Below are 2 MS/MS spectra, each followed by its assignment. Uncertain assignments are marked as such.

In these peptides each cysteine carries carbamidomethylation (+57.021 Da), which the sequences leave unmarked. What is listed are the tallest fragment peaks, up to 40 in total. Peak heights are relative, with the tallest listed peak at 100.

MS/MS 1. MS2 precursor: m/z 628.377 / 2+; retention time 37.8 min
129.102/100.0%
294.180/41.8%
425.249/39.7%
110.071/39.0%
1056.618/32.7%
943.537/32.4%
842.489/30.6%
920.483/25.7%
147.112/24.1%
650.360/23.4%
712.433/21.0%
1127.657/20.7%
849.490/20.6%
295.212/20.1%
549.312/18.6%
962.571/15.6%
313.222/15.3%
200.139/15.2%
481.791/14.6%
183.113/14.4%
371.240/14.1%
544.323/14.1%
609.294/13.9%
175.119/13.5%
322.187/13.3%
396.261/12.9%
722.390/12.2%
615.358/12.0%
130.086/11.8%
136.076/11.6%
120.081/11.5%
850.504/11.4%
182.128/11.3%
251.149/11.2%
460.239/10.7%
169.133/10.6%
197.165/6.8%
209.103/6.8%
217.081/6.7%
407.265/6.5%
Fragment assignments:
  147.112 y1 +K
  294.180 y2 +F
  407.265 y3 +L
  544.323 y4 +H
  615.358 y5 +A
  842.489 y8 +GGI
  943.537 y9 +T
  1056.618 y10 +L
  1127.657 y11 +A
  200.139 b2 +KA
  313.222 b3 +L
  712.433 b8
  849.490 b9 +H
  425.249 b9^2
  962.571 b10 +L
  481.791 b10^2
  129.102 y1-H2O
  130.086 y1-NH3
  182.128 b2-H2O
  183.113 b2-NH3
  295.212 b3-H2O
  396.261 b4-H2O
  209.103 int AH
  251.149 int HL
  322.187 int IAH
  110.071 immonium H
  120.081 immonium F
Rank 1: KALTGGIAHLFK [almost certain, 99%]
Modified residues: none; Intensity explained: 77%; Protein's organism: Homo sapiens

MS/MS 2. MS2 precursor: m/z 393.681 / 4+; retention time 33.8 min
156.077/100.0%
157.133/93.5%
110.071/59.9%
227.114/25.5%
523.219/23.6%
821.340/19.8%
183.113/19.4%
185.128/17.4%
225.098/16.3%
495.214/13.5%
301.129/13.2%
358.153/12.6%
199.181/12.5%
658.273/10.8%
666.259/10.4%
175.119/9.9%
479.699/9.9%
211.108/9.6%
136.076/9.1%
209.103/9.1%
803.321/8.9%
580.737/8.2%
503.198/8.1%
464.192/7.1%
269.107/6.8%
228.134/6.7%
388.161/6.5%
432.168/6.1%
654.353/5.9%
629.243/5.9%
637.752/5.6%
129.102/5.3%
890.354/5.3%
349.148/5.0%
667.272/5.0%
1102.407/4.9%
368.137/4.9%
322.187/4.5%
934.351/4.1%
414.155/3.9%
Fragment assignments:
  156.077 y1 +H
  227.114 y2 +A
  358.153 y3 +M
  495.214 y4 +H
  658.273 y5 +Y
  821.340 y6 +Y
  479.699 y7^2 +H
  523.219 y8^2 +S
  349.148 y8^3
  580.737 y9^2 +N[Deamidated]
  637.752 y10^2 +N
  185.128 b2 +AL
  209.103 y2-H2O
  629.243 y10-NH3^2
  157.133 a2
  225.098 int SH
  228.134 int LN
  269.107 int HM
  301.129 int HY
  388.161 int SHY
  432.168 int YHM
  464.192 int HYY
  110.071 immonium H
  136.076 immonium Y
Rank 1: ALLNN[Deamidated]SHYYHMAH [more likely than not, 80%]; or ALLN[Deamidated]NSHYYHMAH [less likely, 15%]
The peaks do not settle the modification site.
Protein's organism: Homo sapiens

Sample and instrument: Species of origin: Homo sapiens. These are HCD spectra.